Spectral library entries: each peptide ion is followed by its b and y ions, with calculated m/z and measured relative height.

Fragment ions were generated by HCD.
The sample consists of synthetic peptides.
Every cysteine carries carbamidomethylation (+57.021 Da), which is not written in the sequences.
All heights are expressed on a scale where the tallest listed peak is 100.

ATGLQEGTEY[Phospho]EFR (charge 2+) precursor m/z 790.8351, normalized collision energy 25
173.0921 (4) [b2]
175.1190 (14) [y1]
230.1135 (8) [b3]
322.1874 (7) [y2]
343.1976 (21) [b4]
451.2299 (6) [y3]
471.2562 (9) [b5]
600.2988 (8) [b6]
619.7399 (18) [y9++]
694.2596 (14) [y4]
704.7927 (22) [y11++]
755.3165 (21) [y12++]
823.3022 (6) [y5]
924.3499 (18) [y6]
981.3713 (100) [y7]
1110.4139 (66) [y8]
1238.4725 (17) [y9]

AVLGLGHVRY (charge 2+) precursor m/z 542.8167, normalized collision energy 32
171.1128 (50) [b2]
284.1969 (7) [b3]
316.1692 (12) [y5++]
338.1823 (4) [y2]
341.2183 (12) [b4]
401.2219 (34) [y7++]
437.2507 (6) [y3]
452.2798 (5) [b9++]
457.7640 (57) [y8++]
507.2982 (8) [y9++]
574.3096 (10) [y4]
631.3311 (57) [y5]
744.4152 (17) [y6]
801.4366 (100) [y7]
914.5207 (81) [y8]

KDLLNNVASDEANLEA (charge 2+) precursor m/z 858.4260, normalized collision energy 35
219.0975 (29) [y2]
244.1292 (50) [b2]
332.1816 (18) [y3]
357.2133 (47) [b3]
470.2973 (68) [b4]
535.7775 (26) [b10++]
584.3402 (24) [b5]
600.2988 (58) [b11++]
698.3832 (47) [b6]
749.3808 (58) [b14++]
797.4516 (100) [b7]
813.9021 (24) [b15++]
868.4887 (95) [b8]
955.5208 (18) [b9]
1070.5476 (74) [b10]
1199.5902 (37) [b11]
1270.6273 (34) [b12]
1384.6703 (21) [b13]

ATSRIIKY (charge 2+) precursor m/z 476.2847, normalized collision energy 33
173.0921 (9) [b2]
182.0812 (100) [y1]
208.6162 (1) [b4++]
310.1761 (25) [y2]
416.2252 (31) [b4]
423.2602 (2) [y3]
440.7662 (7) [y7++]
529.3093 (45) [b5]
642.3933 (81) [b6]
770.4883 (47) [b7]
779.4774 (21) [y6]
880.5251 (8) [y7]

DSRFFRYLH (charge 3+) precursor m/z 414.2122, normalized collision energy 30
156.0768 (100) [y1]
203.0663 (3) [b2]
269.1608 (5) [y2]
359.1674 (5) [b3]
368.2005 (5) [y5++]
405.2063 (58) [b6++]
432.2242 (6) [y3]
441.7347 (15) [y6++]
486.7379 (37) [b7++]
506.2358 (6) [b4]
543.2800 (52) [b8++]
563.3013 (2) [y8++]
588.3253 (2) [y4]
653.3042 (3) [b5]
735.3937 (2) [y5]

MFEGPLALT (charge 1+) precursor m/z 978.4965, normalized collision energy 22
465.1802 (2) [b4]
514.3235 (18) [y5]
562.2330 (2) [b5]
571.3450 (22) [y6]
675.3171 (19) [b6]
700.3876 (15) [y7]
746.3542 (88) [b7]
847.4560 (1) [y8]
859.4382 (100) [b8]

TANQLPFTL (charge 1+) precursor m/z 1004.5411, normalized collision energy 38
132.1019 (7) [y1]
173.0921 (76) [b2]
233.1496 (53) [y2]
287.1350 (93) [b3]
380.2180 (16) [y3]
415.1936 (100) [b4]
477.2708 (40) [y4]
528.2776 (20) [b5]
590.3548 (4) [y5]

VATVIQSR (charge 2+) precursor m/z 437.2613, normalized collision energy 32
171.1128 (36) [b2]
175.1190 (30) [y1]
252.1505 (3) [y4++]
262.1510 (9) [y2]
272.1605 (12) [b3]
301.6847 (1) [y5++]
390.2096 (34) [y3]
503.2936 (100) [y4]
602.3621 (39) [y5]
703.4097 (84) [y6]
774.4468 (34) [y7]

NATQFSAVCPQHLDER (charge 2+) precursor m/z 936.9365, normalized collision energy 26
175.1190 (15) [y1]
186.0873 (19) [b2]
287.1350 (11) [b3]
304.1616 (91) [y2]
415.1936 (20) [b4]
419.1885 (20) [y3]
532.2725 (15) [y4]
562.2620 (24) [b5]
649.2940 (10) [b6]
656.3091 (6) [y11++]
669.3315 (26) [y5]
720.3311 (12) [b7]
729.8433 (19) [y12++]
785.3594 (12) [b14++]
793.8726 (14) [y13++]
797.3900 (7) [y6]
819.3995 (21) [b8]
844.3965 (44) [y14++]
879.9150 (8) [y15++]
894.4428 (98) [y7]
979.4302 (10) [b9]
1054.4735 (100) [y8]
1153.5419 (52) [y9]
1224.5790 (34) [y10]
1311.6110 (60) [y11]
1341.6005 (8) [b12]
1454.6846 (6) [b13]
1458.6794 (48) [y12]
1569.7114 (23) [b14]
1586.7380 (9) [y13]
1698.7540 (6) [b15]

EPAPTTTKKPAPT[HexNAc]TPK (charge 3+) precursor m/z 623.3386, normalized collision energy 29
147.1128 (4) [y1]
227.1026 (14) [b2]
244.1656 (100) [y2]
298.1397 (11) [b3]
345.2133 (5) [y3]
373.7002 (14) [y5++]
457.7451 (45) [y7++]
521.7926 (9) [y8++]
585.8401 (18) [y9++]
636.3639 (15) [y10++]
686.8878 (6) [y11++]
737.4116 (10) [y12++]
746.3931 (47) [y5]
785.9380 (64) [y13++]
817.4302 (11) [y6]
821.4565 (32) [y14++]
914.4829 (49) [y7]
954.5255 (6) [b9]
1170.6729 (4) [y9]

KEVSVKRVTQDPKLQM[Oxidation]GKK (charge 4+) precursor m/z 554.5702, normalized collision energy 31
147.1128 (8) [y1]
240.1360 (5) [y4++]
258.1448 (2) [b2]
357.2133 (2) [b3]
424.7548 (4) [y7++]
473.2811 (100) [y8++]
499.2912 (1) [b13+++]
543.3137 (2) [b5]
578.3458 (2) [b10++]
607.3232 (3) [y5]
620.3559 (2) [y16+++]
635.8593 (87) [b11++]
653.3787 (7) [y17+++]
684.3857 (2) [b12++]
690.3894 (4) [b18+++]
696.3929 (11) [y18+++]
720.4073 (8) [y6]
748.4332 (1) [b13++]
848.5023 (2) [y7]

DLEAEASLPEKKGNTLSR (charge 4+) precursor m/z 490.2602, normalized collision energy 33
175.1190 (5) [y1]
229.1183 (17) [b2]
262.1510 (2) [y2]
358.1609 (4) [b3]
375.2350 (2) [y3]
377.2156 (13) [y10+++]
388.2247 (2) [y7++]
414.9103 (1) [y11+++]
443.9210 (1) [y12+++]
452.2722 (14) [y8++]
467.6001 (6) [y13+++]
476.2827 (2) [y4]
510.6143 (3) [y14+++]
516.7935 (4) [y9++]
534.2933 (5) [y15+++]
565.3198 (100) [y10++]
590.3256 (3) [y5]
621.8619 (14) [y11++]
647.3471 (17) [y6]
665.3779 (22) [y12++]
700.8964 (31) [y13++]
765.4177 (10) [y14++]
775.4421 (10) [y7]
800.9363 (4) [y15++]
903.5370 (4) [y8]
1032.5796 (1) [y9]
1129.6324 (5) [y10]

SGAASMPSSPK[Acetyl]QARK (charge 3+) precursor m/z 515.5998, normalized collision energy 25
145.0608 (14) [b2]
216.0979 (26) [b3]
287.1350 (12) [b4]
374.1670 (3) [b5]
385.2376 (2) [y6++]
428.7536 (1) [y7++]
472.2696 (2) [y8++]
505.2075 (3) [b6]
520.7960 (100) [y9++]
586.3162 (29) [y10++]
629.8323 (80) [y11++]
665.3508 (63) [y12++]
700.8694 (20) [y13++]
729.3801 (7) [y14++]
769.4679 (3) [y6]
1040.5847 (5) [y9]

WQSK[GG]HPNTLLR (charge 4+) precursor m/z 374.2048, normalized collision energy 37
175.1190 (100) [y1]
288.2030 (90) [y2]
357.2189 (20) [y6++]
401.2871 (27) [y3]
502.3347 (26) [y4]
590.3333 (9) [y9++]
616.3777 (40) [y5]
713.4304 (91) [y6]
850.4894 (12) [y7]